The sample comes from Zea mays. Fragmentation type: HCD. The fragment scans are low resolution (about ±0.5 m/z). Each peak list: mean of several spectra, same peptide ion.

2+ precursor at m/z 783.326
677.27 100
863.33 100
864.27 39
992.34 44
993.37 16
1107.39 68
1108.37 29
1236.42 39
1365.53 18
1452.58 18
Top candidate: LSEEDEGEGAGDTEK
Conf.: 99%
PTMs: none; Calculated monoisotopic mass: 1564.6377 Da; Intensity explained: 100%; Bond coverage: 7 of 14; Order not shown by the fragments: G7-E8, G9-K15
Ions assigned:
y7: 677.27
y9: 863.33
y9 isotope: 864.27
y10: 992.34
y10 isotope: 993.37
y11: 1107.39
y11 isotope: 1108.37
y12: 1236.42
y13: 1365.53
y14: 1452.58